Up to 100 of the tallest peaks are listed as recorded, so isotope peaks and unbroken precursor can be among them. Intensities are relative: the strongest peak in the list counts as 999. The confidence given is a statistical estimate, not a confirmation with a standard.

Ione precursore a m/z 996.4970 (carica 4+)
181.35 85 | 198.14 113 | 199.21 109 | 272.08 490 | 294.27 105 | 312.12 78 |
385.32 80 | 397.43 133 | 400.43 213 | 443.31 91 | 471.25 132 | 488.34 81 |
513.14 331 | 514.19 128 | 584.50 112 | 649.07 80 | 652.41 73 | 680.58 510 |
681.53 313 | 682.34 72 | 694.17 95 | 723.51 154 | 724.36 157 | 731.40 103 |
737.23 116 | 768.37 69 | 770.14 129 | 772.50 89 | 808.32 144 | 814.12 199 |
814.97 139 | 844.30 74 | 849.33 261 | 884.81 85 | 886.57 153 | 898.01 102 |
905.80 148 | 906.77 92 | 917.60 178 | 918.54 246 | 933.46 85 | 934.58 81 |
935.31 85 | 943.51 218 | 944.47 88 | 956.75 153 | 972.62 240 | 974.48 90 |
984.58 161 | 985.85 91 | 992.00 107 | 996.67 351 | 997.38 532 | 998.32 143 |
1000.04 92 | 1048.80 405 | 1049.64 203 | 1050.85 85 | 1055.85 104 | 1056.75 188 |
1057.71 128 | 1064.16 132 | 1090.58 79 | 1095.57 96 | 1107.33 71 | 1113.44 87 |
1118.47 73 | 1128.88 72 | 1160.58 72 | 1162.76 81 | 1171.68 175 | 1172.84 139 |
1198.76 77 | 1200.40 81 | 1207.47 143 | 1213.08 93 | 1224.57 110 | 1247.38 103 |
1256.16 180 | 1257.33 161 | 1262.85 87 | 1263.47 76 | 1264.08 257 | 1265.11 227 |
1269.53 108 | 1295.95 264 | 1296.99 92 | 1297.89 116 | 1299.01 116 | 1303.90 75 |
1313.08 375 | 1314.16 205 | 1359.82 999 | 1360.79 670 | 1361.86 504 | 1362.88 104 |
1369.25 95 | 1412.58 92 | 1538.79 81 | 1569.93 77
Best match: RVEQPLYGLDGS[Phospho]AAKEATEEQSALPTLMSVM[Oxidation]LAKPR 0.90
Calculated monoisotopic mass: 3981.9581 Da
Precursor error: +0.2 ppm
Protein: Serine/threonine-protein kinase tousled-like 2 (TLK2, Q86UE8)
Taxon: Homo sapiens
Measured neutral mass: 3981.959 Da
Peak labels: y(2) (272.08), y(3) (400.43), y(4) (471.25), y(5) (584.50), y(6) (731.40), y(8) (917.60), y(11) (1262.85), y(12) (1359.82), y(12)++ (680.58), y(13)++ (737.23), y(14)++ (772.50), b(3) (385.32), b(4) (513.14), b(6) (723.51), b(7) (886.57), b(8) (943.51), b(9) (1056.75), b(16)++ (898.01), b(17)++ (933.46), b(20)++ (1113.44), b(23)++ (1256.16), b(24)++ (1313.08), b(16)-H3PO4++ (849.33), b(17)-H3PO4++ (884.81), b(18)-H3PO4++ (935.31), b(20)-H3PO4++ (1064.16), b(23)-H3PO4++ (1207.47), b(24)-H3PO4++ (1263.47), b(24)-H2O++ (1303.90), b(19)++ or y(9) (1048.80), b(10) or b(22)-H3PO4++ (1171.68), b(4) iso1 (514.19), b(8) iso1 (944.47), b(9) iso1 (1057.71), y(12) iso1 (1360.79)

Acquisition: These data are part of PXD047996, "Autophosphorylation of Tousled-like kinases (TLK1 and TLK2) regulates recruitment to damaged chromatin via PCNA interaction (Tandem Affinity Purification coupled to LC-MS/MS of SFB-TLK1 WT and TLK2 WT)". Source organism: Homo sapiens. Sample conditions: strain: HEK293T; material: cell lysate, soluble fraction; genotype: overexpression of SFB-tagged TLK2 wild type; treatment: bait SFB-TLK2; time: 24 hours after transfection; medium: DMEM with 10% fetal bovine serum; extract: tandem affinity purification (streptavidin, S-protein). Spectrometer: Orbitrap Fusion. Fragments were measured at unit resolution, so match them within 0.5 m/z.